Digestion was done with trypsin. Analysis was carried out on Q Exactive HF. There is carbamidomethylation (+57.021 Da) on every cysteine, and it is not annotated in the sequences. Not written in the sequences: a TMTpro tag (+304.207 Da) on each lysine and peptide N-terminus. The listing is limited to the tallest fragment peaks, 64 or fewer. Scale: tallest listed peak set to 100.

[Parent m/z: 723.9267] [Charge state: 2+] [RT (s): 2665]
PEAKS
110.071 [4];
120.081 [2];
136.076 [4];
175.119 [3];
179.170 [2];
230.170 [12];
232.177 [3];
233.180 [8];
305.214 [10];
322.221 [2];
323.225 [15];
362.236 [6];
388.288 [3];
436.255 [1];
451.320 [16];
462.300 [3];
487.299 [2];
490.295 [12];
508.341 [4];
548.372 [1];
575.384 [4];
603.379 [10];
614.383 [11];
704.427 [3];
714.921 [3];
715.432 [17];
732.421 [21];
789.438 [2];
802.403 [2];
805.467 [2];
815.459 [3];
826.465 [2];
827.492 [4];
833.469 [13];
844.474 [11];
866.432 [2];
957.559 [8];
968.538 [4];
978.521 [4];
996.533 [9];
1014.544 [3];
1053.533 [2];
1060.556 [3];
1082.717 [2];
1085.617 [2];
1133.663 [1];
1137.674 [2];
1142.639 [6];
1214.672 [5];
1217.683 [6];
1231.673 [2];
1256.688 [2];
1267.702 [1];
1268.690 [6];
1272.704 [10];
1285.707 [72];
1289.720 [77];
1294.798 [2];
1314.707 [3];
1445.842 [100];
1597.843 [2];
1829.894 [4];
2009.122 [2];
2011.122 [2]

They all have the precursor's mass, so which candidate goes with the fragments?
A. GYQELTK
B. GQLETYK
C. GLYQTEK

Answer: B
Count the b and y ions that match: 4 for A, 12 for B and 4 for C.

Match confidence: near certain
Marked peaks: 732.421 b4 | 715.432 y3 | 451.320 y1 | 833.469 b5 | 490.295 b2 | 614.383 y2 | 844.474 y4 | 603.379 b3 | 305.214 intact tag | 996.533 b6 | 957.559 y5 | 362.236 b1 | 136.076 imm(Y) | 575.384 a3 | 968.538 a6 | 978.521 b6-H2O | 704.427 a4 | 462.300 a2 | 815.459 b5-H2O | 714.921 parent-H2O++ | 1085.617 y6 | 826.465 y4-H2O